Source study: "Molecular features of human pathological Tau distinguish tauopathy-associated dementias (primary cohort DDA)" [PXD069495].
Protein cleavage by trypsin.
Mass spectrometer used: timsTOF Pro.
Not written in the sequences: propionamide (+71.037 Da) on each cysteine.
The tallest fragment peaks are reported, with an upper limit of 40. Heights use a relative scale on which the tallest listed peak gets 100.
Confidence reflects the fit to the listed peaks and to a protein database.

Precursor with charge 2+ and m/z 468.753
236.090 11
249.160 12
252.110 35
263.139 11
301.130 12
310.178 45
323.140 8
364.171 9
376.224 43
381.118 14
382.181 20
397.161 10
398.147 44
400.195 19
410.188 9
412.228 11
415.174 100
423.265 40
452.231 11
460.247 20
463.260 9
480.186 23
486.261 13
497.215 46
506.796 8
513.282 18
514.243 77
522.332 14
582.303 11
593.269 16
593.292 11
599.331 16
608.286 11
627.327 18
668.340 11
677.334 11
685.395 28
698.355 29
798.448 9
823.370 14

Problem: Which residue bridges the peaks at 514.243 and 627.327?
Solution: The gap amounts to 113.084; the matching residue is leucine or isoleucine (L/I) at residue mass 113.084.

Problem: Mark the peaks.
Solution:
y2 +YK	310.178
y3 +L	423.265
y4 +V	522.332
y5 +Y	685.395
b2 +NH	252.110
b3 +Y	415.174
b4 +V	514.243
b5 +L	627.327
b3-H2O	397.161
b3-NH3	398.147
b4-NH3	497.215
a5	599.331
int(YV)	263.139
int(HY)	301.130
int(YVL)	376.224
int(HYVL)	513.282

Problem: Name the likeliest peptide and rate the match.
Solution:
  NHYVLYK, probability 0.90

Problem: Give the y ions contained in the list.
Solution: y2, y3, y4 and y5.

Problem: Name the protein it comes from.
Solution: 26S proteasome non-ATPase regulatory subunit 3 (PSMD3, O43242), residues 109 to 115.

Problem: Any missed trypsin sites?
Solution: Missed sites: 0.

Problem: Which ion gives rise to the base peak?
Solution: The signal at m/z 415.174 corresponds to b3, namely the first 3 residues (NHY), charge 1+.